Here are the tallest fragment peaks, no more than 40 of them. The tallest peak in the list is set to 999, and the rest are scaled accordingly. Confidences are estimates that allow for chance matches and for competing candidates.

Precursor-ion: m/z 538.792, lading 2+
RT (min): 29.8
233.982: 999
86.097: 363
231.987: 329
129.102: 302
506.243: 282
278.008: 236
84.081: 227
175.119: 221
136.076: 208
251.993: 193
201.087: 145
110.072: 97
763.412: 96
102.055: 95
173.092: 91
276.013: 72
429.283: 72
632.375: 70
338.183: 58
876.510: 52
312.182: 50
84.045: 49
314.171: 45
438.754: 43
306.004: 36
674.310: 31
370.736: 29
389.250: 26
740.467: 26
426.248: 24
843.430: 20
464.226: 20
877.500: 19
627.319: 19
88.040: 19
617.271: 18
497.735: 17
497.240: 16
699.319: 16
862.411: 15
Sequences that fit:
  AEIMESIKR (confidence 0.98)
Mods: none
Formula: C45H81N13O15S
Matched intensity: 30%
Protein: Structural maintenance of chromosomes protein 1A (Smc1a, Q9CU62)
Location: 501-509
Measured neutral mass: 1075.569 Da
Order taken from the database: A1-E2, E5-K8
Fragment ions:
233.982: 999 n/a
86.097: 363 immonium L/I
231.987: 329 n/a
129.102: 302 n/a
506.243: 282 n/a
278.008: 236 n/a
84.081: 227 immonium K-NH3
175.119: 221 y1
136.076: 208 n/a
251.993: 193 n/a
201.087: 145 b2
110.072: 97 n/a
763.412: 96 y6
102.055: 95 immonium E
173.092: 91 a2
276.013: 72 n/a
429.283: 72 n/a
632.375: 70 y5
338.183: 58 n/a
876.510: 52 n/a
312.182: 50 n/a
84.045: 49 immonium E-H2O
314.171: 45 b3
438.754: 43 y7 2+
306.004: 36 n/a
674.310: 31 n/a
370.736: 29 n/a
389.250: 26 n/a
740.467: 26 n/a
426.248: 24 n/a
843.430: 20 n/a
464.226: 20 n/a
877.500: 19 n/a
627.319: 19 n/a
88.040: 19 n/a
617.271: 18 n/a
497.735: 17 n/a
497.240: 16 n/a
699.319: 16 n/a
862.411: 15 n/a

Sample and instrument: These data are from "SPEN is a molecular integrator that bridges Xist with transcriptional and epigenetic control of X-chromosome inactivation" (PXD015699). The sample was obtained from Mus musculus. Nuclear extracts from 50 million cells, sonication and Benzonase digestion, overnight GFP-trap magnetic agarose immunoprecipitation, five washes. Cleavage enzyme: trypsin. How were the spectra acquired? On Q Exactive HF-X, using HCD.